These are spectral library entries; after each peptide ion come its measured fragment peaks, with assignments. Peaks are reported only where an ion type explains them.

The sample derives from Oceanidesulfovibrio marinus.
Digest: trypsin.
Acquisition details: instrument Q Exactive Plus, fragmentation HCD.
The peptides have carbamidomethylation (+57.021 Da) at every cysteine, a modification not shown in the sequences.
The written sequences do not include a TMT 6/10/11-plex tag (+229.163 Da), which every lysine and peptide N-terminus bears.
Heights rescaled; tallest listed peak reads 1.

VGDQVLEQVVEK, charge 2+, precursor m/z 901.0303
• (230.170,0.714) (intact tag)
• (301.243,0.148) (a_1)
• (329.238,0.319) (b_1)
• (376.275,0.595) (y_1)
• (386.259,0.065) (b_2)
• (501.286,1.000) (b_3)
• (505.317,0.328) (y_2)
• (604.386,0.278) (y_3)
• (629.348,0.181) (b_4)
• (700.418,0.060) (a_5)
• (703.453,0.125) (y_4)
• (728.414,0.250) (b_5)
• (813.503,0.033) (y_5-H2O)
• (814.488,0.033) (y_5-NH3)
• (831.512,0.169) (y_5)
• (841.499,0.159) (b_6)
• (892.024,0.134) (precursor-H2O(2+))
• (892.520,0.220) (precursor-NH3(2+))
• (942.545,0.031) (y_6-H2O)
• (960.556,0.144) (y_6)
• (970.539,0.200) (b_7)
• (1073.641,0.157) (y_7)
• (1098.597,0.147) (b_8)
• (1172.702,0.057) (y_8)
• (1197.668,0.122) (b_9)
• (1283.740,0.073) (y_9-NH3)
• (1296.736,0.086) (b_10)
• (1300.766,0.227) (y_9)
• (1425.780,0.106) (b_11)
• (1472.812,0.144) (y_11)
Certainty: 99%

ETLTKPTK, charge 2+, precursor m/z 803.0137
• (230.170,1.000) (intact tag)
• (331.217,0.073) (a_1)
• (359.212,0.338) (b_1)
• (376.274,0.401) (y_1)
• (460.259,0.152) (b_2)
• (466.319,0.091) (y_4(2+))
• (516.326,0.115) (b_5(2+))
• (516.841,0.091) (y_5(2+))
• (573.339,0.240) (b_3)
• (574.376,0.869) (y_3)
• (623.909,0.369) (y_7(2+))
• (674.391,0.136) (b_4)
• (794.008,0.365) (precursor-H2O(2+))
• (931.634,0.123) (y_4)
• (1031.648,0.385) (b_5)
• (1032.671,0.312) (y_5)
• (1246.808,0.194) (y_7)
Certainty: 99%

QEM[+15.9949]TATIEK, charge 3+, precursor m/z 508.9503
• (102.055,0.068) (immonium E)
• (187.144,0.159) (internal TI-CO)
• (197.128,0.044) (internal TI-H2O)
• (215.139,0.067) (internal TI)
• (230.170,0.259) (intact tag)
• (244.158,0.054) (y_2-H2O(2+))
• (358.228,0.067) (b_1)
• (376.275,0.806) (y_1)
• (487.270,0.149) (b_2)
• (487.308,0.128) (y_2-H2O)
• (505.318,1.000) (y_2)
• (618.403,0.174) (y_3)
• (634.306,0.129) (b_3)
• (717.345,0.061) (b_4-H2O)
• (719.450,0.259) (y_4)
• (735.354,0.110) (b_4)
• (772.472,0.039) (y_5-H2O)
• (806.390,0.060) (b_5)
• (889.427,0.102) (b_6-H2O)
• (907.441,0.039) (b_6)
Certainty: 99%

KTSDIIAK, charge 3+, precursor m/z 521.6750
• (230.170,0.355) (intact tag)
• (294.217,0.044) (b_1(2+))
• (344.741,0.056) (b_2(2+))
• (376.275,0.253) (y_1)
• (388.257,0.069) (b_3(2+))
• (445.770,1.000) (b_4(2+))
• (447.312,0.309) (y_2)
• (502.313,0.265) (b_5(2+))
• (515.672,0.058) (precursor-H2O(3+))
• (558.854,0.131) (b_6(2+))
• (560.396,0.140) (y_3)
• (594.373,0.080) (b_7(2+))
• (673.479,0.236) (y_4)
• (890.530,0.053) (b_4)
Certainty: 99%

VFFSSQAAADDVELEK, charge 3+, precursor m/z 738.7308
• (101.071,0.074) (immonium Q)
• (115.087,0.042) (internal AA-CO)
• (120.081,0.118) (immonium F)
• (143.081,0.135) (internal AA)
• (187.071,0.049) (internal AD)
• (187.108,0.086) (internal DV-CO)
• (198.087,0.084) (internal SQ-H2O)
• (215.102,0.051) (internal DV)
• (216.097,0.135) (internal SQ)
• (229.118,0.107) (internal VE)
• (230.170,0.277) (intact tag)
• (258.108,0.090) (internal AAD)
• (302.098,0.174) (internal ADD)
• (329.146,0.055) (internal AAAD)
• (329.238,0.120) (b_1)
• (344.144,0.043) (internal DVE)
• (373.135,0.180) (internal AADD)
• (376.275,0.978) (y_1)
• (476.307,0.190) (b_2)
• (487.307,0.086) (y_2-H2O)
• (505.318,1.000) (y_2)
• (618.402,0.729) (y_3)
• (623.373,0.270) (b_3)
• (692.396,0.072) (b_4-H2O)
• (710.407,0.277) (b_4)
• (729.434,0.112) (y_4-H2O)
• (747.444,0.710) (y_4)
• (779.429,0.096) (b_5-H2O)
• (797.439,0.130) (b_5)
• (846.513,0.130) (y_5)
• (907.487,0.065) (b_6-H2O)
• (925.497,0.277) (b_6)
• (961.539,0.101) (y_6)
• (996.535,0.271) (b_7)
• (1067.574,0.183) (b_8)
• (1076.567,0.141) (y_7)
• (1138.606,0.068) (b_9)
• (1147.603,0.105) (y_8)
• (1218.641,0.052) (y_9)
• (1368.661,0.120) (b_11)
Certainty: 99%